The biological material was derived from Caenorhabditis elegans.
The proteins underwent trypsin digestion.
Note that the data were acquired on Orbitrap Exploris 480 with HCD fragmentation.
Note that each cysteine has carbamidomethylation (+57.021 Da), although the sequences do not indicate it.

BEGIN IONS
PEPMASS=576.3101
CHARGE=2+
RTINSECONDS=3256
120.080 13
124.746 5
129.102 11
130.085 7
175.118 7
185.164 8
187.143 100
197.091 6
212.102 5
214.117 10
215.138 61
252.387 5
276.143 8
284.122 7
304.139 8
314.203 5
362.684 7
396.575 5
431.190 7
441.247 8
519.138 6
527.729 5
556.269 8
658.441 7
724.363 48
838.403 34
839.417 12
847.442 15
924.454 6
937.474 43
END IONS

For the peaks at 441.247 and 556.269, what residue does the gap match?
The difference is 115.022, which corresponds to aspartate (D), residue mass 115.027.

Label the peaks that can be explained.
{"120.080": "imm F", "129.102": "y1-H2O", "130.085": "y1-NH3", "187.143": "a2", "212.102": "NP internal", "214.117": "VN internal", "215.138": "b2", "284.122": "PAD internal", "314.203": "b3", "362.684": "y6^2", "431.190": "PADF internal", "441.247": "y3", "556.269": "y4", "724.363": "y6", "838.403": "y7", "937.474": "y8"}

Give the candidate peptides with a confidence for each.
{"TLVNPADFFK": 0.99}

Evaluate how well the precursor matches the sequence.
m/z (calc) = 576.3084; error = +2.9 ppm.

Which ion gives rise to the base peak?
m/z 187.143 is labelled a2, which refers to the first 2 residues (TL), charge 1+, minus CO.